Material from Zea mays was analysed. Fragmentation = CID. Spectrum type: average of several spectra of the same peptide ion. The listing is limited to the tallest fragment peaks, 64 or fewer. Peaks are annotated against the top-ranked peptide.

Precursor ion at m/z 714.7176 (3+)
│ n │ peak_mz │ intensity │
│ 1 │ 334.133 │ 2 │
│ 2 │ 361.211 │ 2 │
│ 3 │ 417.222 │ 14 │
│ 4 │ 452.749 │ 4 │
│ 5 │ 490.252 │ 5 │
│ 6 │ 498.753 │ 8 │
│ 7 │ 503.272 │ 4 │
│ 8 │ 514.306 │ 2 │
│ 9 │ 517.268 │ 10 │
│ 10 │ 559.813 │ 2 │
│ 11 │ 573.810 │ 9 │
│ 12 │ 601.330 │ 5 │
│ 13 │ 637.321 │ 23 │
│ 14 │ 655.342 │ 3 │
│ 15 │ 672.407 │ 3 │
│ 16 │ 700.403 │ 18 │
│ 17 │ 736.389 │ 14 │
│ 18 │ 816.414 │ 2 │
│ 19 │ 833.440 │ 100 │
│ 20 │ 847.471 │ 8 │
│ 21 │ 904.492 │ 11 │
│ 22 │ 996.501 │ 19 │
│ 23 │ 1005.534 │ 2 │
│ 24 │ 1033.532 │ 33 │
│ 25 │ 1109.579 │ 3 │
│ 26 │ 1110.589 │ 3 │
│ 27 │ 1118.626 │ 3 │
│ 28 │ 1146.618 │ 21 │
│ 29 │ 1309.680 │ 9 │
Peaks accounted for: 361.211 y3, 490.252 y4, 637.321 y5, 736.389 y6, 833.440 y7, 417.222 y7++, 996.501 y8, 498.753 y8++, 1109.579 y9, 514.306 b4, 700.403 b6, 847.471 b7, 904.492 b8, 452.749 b8++, 1033.532 b9, 517.268 b9++, 1146.618 b10, 573.810 b10++, 1309.680 b11, 655.342 b11++, 816.414 y7-NH3, 672.407 a6, 1005.534 a9, 1118.626 a10, 334.133 int(FGE), 1110.589 y9 iso1
Peptide: RPLFSVFGELYPVFESVR
Confidence: 99%
Other possibilities: -
PTMs: none | Elemental formula: C103H152N24O26 | Monoisotopic mass: 2141.1310 Da | Intensity explained: 97% | Bonds covered: 11 of 17 | Residues the ladder does not order: R1-F4, S5-V6, S16-R18